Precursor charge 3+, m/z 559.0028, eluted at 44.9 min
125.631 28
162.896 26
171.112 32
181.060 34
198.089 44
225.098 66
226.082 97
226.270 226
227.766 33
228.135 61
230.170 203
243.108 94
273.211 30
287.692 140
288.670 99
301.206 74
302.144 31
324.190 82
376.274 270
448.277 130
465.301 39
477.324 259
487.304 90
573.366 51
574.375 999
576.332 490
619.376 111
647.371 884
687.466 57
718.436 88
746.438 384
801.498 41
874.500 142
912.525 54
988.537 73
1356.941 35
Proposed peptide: (+229.16)-AFQAVQNLPTK(+229.16) (prob. 99%)
Modified residues: a TMT 6/10/11-plex tag on the N-terminus and a TMT 6/10/11-plex tag on K11 | Precursor mass error: -0.3 ppm | Explained intensity: 81% | Cleavages seen: 10 of 10 | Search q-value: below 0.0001 | Protein: Rho GTPase-activating protein 18 (ARHGAP18, Q8N392) | Location: 422-432
Marked peaks: 574.38 = y3, 647.37 = b4, 576.33 = b3, 746.44 = b5, 376.27 = y1, 477.32 = y2, 230.17 = tag ion, 874.50 = b6, 287.69 = y3(2+), 448.28 = b2, 619.38 = a4, 243.11 = int(QN), 301.21 = b1, 988.54 = b7, 228.14 = int(VQ), 687.47 = y4, 912.53 = y6-NH3, 801.50 = y5, 171.11 = int(AV), 273.21 = a1

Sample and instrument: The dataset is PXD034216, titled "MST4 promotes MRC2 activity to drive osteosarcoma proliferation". Species: Homo sapiens. Experimental condition: strain: SaOS-2; material: osteosarcoma cells; tmt mix: MST4 overexpression and empty vector control, three replicates each. Digestion protease: trypsin. Instrument: Orbitrap Fusion, HCD.